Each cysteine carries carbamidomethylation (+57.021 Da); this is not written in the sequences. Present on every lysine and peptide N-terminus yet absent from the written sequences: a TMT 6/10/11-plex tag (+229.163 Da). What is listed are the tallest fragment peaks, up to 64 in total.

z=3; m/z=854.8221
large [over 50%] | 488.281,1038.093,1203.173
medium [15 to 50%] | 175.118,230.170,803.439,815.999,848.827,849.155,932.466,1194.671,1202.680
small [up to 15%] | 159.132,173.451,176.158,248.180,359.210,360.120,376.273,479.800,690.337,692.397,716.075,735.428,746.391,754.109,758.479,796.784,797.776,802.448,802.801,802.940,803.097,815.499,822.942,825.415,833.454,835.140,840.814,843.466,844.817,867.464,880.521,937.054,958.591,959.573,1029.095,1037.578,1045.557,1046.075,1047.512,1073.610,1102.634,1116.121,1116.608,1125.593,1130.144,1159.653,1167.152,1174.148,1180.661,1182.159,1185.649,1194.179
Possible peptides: {"ELKEISKDEISDALER": "99%"}
Mods: only the fixed ones
Molecular formula: C103[13C]12H195N24[15N]3O37
Calculated mass: 2561.4521 Da
Error: -3.0 ppm
Share of listed intensity explained: 54%
Backbone bonds with an ion: 13 of 15
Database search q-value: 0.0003
Measured neutral mass: 2561.444 Da
Stretches of unproven order: S6-K7, S11-D12
Annotation:
175.12: y1+
230.17: intact tag
359.21: b1+
479.80: b4++
488.28: y4+
690.34: y6+
746.39: y11++
758.48: b7++
802.94: y12++
816.00: b8++
848.83: parent-H2O+++
849.16: parent-NH3+++
867.46: y13++
880.52: b9++
932.47: y8+
937.05: b10++
958.59: b4+
1029.10: b12-H2O++
1037.58: y14-NH3++
1038.09: b12++
1046.08: y14++
1073.61: b13++
1102.63: y15++
1130.14: b14++
1185.65: b15-H2O++
1194.67: b15++

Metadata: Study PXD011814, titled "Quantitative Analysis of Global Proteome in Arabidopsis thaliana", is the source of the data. Biological source: Arabidopsis thaliana. Digestion: trypsin. Tandem mass spectra were obtained on Q Exactive by means of HCD fragmentation.